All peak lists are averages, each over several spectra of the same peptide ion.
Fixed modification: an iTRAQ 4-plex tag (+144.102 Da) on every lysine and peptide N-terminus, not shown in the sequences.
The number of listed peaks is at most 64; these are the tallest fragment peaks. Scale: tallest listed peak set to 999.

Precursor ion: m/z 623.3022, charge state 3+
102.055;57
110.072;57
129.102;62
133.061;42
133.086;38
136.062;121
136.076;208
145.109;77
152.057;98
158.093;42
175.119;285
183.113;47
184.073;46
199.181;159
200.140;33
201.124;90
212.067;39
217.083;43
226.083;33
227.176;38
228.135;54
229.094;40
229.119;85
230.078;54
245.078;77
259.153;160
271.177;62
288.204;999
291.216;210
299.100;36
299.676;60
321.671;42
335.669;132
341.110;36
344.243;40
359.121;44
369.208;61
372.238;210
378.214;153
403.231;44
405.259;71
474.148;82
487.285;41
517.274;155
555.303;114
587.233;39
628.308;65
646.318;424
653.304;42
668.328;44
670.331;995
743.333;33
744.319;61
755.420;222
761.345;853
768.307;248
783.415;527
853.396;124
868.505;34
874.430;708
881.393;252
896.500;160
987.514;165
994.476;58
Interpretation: NINS[+79.9663]DIIIDENDIR (99%)
Chemical formula: C72[13C]3H127N21[15N]O31P | Share of listed intensity explained: 79% | Backbone bonds with an ion: 11 of 13
Annotated peaks:
175.119: y1+
288.204: y2+
403.231: y3+
517.274: y4+
646.318: y5+
761.345: y6+
874.430: y7+
987.514: y8+
259.153: b1+
372.238: b2+
768.307: b5+
881.393: b6+
994.476: b7+
158.093: y1-NH3+
271.177: y2-NH3+
628.308: y5-H2O+
743.333: y6-H2O+
744.319: y6-NH3+
555.303: b4-H3PO4+
670.331: b5-H3PO4+
783.415: b6-H3PO4+
896.500: b7-H3PO4+
344.243: a2+
853.396: a6+
199.181: II-CO internal
200.140: IN-CO internal
201.124: DI-CO internal
217.083: DE-CO internal
227.176: II internal
228.135: IN internal
229.119: DI internal
230.078: ND internal
245.078: DE internal
341.110: DEN-H2O internal
359.121: DEN internal
474.148: DEND internal
102.055: E immonium
145.109: intact tag

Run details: Origin (species): Plasmodium falciparum. Peptides were fragmented with HCD.